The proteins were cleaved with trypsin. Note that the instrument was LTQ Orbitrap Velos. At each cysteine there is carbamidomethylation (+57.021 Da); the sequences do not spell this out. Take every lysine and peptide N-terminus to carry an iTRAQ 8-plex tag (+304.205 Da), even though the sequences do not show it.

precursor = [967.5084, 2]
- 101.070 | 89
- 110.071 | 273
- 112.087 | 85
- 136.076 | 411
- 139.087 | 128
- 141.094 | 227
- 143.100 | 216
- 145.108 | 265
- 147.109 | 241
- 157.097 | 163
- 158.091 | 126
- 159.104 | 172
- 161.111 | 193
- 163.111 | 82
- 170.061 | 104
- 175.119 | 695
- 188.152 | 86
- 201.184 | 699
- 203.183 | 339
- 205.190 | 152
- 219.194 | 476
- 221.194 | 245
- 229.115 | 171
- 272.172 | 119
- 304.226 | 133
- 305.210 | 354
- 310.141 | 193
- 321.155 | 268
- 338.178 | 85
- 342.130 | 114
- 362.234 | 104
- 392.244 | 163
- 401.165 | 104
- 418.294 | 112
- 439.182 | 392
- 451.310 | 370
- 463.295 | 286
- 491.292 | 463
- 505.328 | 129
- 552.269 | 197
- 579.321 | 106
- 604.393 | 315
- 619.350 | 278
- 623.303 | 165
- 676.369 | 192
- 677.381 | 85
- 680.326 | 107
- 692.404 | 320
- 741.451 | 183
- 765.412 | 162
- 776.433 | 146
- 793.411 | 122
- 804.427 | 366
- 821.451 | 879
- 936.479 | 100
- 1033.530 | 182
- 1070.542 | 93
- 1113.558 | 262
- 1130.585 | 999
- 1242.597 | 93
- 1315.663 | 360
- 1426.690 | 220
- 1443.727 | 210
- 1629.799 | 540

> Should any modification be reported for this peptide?
No, none to report.

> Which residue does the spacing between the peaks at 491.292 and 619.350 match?
The residue mass of glutamine (Q) is 128.059, which matches the gap of 128.058.

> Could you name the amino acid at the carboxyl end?
Arginine (R)

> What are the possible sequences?
WQGQPPDELAGLYR, probability 99%

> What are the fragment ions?
immonium Q 101.070; immonium R-NH3 112.087; immonium Y 136.076; y1-NH3 158.091; y1 175.119; tag ion 305.210; int PPD 310.141; y2-NH3 321.155; y2 338.178; int PDE 342.130; int PPDE 439.182; a1 463.295; b1 491.292; int PPDEL 552.269; y5 579.321; b2 619.350; int PPDELA 623.303; b3 676.369; y6 692.404; a4 776.433; b4 804.427; y7 821.451; y8 936.479; y9 1033.530; b7 1113.558; y10 1130.585; b8 1242.597; y12 1315.663; y13-NH3 1426.690; y13 1443.727

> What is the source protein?
Uncharacterized protein (PHATRDRAFT_49015, B7G975), residues 109 to 122.

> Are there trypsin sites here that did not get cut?
No missed sites.

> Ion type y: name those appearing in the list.
y1, y2, y5, y6, y7, y8, y9, y10, y12 and y13.